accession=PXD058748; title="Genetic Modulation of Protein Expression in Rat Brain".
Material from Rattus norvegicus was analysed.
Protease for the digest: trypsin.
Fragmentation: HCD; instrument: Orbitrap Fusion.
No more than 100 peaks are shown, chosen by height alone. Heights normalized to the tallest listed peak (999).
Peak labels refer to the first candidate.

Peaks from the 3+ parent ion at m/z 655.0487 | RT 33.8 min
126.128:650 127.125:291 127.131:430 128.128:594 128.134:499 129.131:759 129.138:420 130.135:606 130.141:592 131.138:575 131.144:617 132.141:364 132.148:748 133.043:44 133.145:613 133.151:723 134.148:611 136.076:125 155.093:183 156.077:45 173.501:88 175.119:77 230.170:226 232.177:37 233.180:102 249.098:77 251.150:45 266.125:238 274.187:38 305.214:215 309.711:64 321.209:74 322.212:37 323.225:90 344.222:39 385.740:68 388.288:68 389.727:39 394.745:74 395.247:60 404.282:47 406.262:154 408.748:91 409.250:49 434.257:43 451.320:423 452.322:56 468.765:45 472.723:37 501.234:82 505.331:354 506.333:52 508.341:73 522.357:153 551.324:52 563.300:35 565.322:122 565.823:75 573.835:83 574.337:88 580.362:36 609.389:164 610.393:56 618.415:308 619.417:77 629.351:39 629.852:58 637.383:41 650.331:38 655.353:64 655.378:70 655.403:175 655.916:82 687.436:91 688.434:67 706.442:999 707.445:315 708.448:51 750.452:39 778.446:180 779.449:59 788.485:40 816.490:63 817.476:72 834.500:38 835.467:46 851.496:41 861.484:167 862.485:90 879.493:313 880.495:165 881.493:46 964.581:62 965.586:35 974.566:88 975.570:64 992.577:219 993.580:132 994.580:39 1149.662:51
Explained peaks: reporter ion (126.13); reporter ion (127.13); reporter ion (127.13); reporter ion (128.13); reporter ion (128.13); reporter ion (129.13); reporter ion (129.14); reporter ion (130.14); reporter ion (130.14); reporter ion (131.14); reporter ion (131.14); reporter ion (132.14); reporter ion (132.15); C(cam) immonium (133.04); reporter ion (133.15); reporter ion (133.15); reporter ion (134.15); internal-IH (251.15); internal-HQ (266.13); intact tag (305.21); b1 (406.26); y5-H2O++ (408.75); y5-H2O++ 13C (409.25); y1 (451.32); y1 13C (452.32); b2 (505.33); b2 13C (506.33); y2 (522.36); b7++ (565.32); b7++ 13C (565.82); y3 (609.39); y3 13C (610.39); b3 (618.42); b3 13C (619.42); b8++ (629.35); b8++ 13C (629.85); y4-H2O (688.43); y4 (706.44); y4 13C (707.45); y4 13C2 (708.45); a4 (750.45); b4 (778.45); b4 13C (779.45); y5-H2O (816.49); y5-NH3 (817.48); y5 (834.50); a5 (851.50); b5-H2O (861.48); b5-H2O 13C (862.49); b5 (879.49); b5 13C (880.50); b5 13C2 (881.49); a6 (964.58); a6 13C (965.59); b6-H2O (974.57); b6-H2O 13C (975.57); b6 (992.58); b6 13C (993.58); b6 13C2 (994.58)
Hits:
- [TMTpro]-TVIC[Carbamidomethyl]TIHQPSAK[TMTpro]: 0.99
PTMs: a TMTpro tag on the N-terminus, carbamidomethylation on C4 and a TMTpro tag on K12
Molecular formula: C74[13C]14H149N19[15N]4O24S
Monoisotopic mass: 1962.1218 Da
Precursor error: +1.3 ppm
Matched intensity: 84%
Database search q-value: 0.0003
Neutral mass: 1962.124 Da
Residues the ladder does not order: none